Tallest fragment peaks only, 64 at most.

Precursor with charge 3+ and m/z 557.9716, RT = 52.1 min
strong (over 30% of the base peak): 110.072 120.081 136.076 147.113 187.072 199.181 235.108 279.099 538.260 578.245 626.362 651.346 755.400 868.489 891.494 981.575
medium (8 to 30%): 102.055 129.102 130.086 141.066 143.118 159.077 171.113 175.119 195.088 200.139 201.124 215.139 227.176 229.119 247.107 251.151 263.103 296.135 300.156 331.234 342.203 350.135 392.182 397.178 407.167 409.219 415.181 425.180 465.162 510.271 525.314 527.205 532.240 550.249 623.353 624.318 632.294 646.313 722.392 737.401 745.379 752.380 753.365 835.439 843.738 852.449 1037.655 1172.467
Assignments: 147.113 = y1+ +K, 331.234 = y3+ +LA, 525.314 = y5+ +GH, 626.362 = y6+ +T, 755.400 = y7+ +E, 868.489 = y8+ +L, 981.575 = y9+ +I, 171.113 = b2+ +IG, 300.156 = b3+ +E, 578.245 = b5+ +YD, 129.102 = y1-H2O+, 130.086 = y1-NH3+, 200.139 = y2-H2O+, 201.124 = y2-NH3+, 737.401 = y7-H2O+, 143.118 = a2+, 550.249 = a5+, 296.135 = TGH internal, 342.203 = DLI internal, 350.135 = GEY internal, 392.182 = YDL internal, 409.219 = TGHL internal, 425.180 = ETGH internal, 465.162 = GEYD internal, 102.055 = imm E, 110.072 = imm H, 136.076 = imm Y
Candidate: IGEYDLILETGHLAK
Estimated confidence: 0.99
Other contenders: none in contention
Molecular formula: C76H122N18O24 | Calculated monoisotopic mass: 1670.8879 Da | Bonds covered: 10 of 14 | Source protein: Polyribonucleotide nucleotidyltransferase (pnp, S6A3D1) | Position in protein: 9-23 | Precursor neutral mass: 1670.893 Da

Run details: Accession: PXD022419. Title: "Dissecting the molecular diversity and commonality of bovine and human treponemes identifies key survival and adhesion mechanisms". Sample conditions: organism: Treponema pedis; material: cell pellet. Digestion was done with trypsin. Instrument = Q Exactive.